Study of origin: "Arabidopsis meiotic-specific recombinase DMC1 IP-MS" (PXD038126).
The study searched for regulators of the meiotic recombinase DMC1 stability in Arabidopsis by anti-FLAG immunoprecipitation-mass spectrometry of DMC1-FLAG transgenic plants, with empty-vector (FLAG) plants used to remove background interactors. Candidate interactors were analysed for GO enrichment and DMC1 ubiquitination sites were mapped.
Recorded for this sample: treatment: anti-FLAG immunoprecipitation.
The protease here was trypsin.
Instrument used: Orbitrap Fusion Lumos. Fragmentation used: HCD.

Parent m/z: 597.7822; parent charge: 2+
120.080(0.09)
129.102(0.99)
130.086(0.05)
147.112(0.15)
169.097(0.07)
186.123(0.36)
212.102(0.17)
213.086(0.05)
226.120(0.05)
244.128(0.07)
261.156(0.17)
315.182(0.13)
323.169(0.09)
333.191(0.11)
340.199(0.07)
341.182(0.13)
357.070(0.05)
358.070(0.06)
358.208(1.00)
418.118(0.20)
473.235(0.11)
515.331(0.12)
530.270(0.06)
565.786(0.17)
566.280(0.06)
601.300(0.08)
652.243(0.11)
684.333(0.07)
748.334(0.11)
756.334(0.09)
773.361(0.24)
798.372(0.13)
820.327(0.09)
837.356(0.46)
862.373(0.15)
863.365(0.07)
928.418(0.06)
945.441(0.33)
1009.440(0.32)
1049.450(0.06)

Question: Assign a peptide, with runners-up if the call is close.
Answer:
1. GKFNM(+15.99)QDPNK: very strong, 99%

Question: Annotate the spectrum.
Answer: 120.08 [F immonium]; 129.10 [y1-H2O]; 130.09 [y1-NH3]; 147.11 [y1]; 169.10 [b2-NH3]; 186.12 [b2]; 212.10 [internal-PN]; 213.09 [internal-DP]; 244.13 [y2-NH3]; 261.16 [y2]; 315.18 [b3-H2O]; 333.19 [b3]; 340.20 [y3-H2O]; 341.18 [y3-NH3]; 358.21 [y3]; 473.24 [y4]; 530.27 [b5-CH4SO]; 565.79 [prec-CH4SO^2+]; 601.30 [y5]; 684.33 [y6-CH4SO]; 748.33 [y6]; 773.36 [b7-CH4SO]; 798.37 [y7-CH4SO]; 820.33 [b7-NH3]; 837.36 [b7]; 862.37 [y7]; 945.44 [y8-CH4SO]; 1009.44 [y8]

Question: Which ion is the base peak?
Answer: Ion y3 is the peak at m/z 358.208: the last 3 residues (PNK), charge 1+.

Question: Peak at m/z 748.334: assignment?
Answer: Ion: y6. m/z: 748.334. Corresponds to the last 6 residues (MQDPNK), charge 1+.

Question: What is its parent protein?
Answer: Glutamate--tRNA ligase, cytoplasmic (At5g26710, O82462), residues 356 to 365; number of other genes with the same peptide: 3.

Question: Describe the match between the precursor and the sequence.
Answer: Expected m/z 597.7822; deviation -0.1 ppm.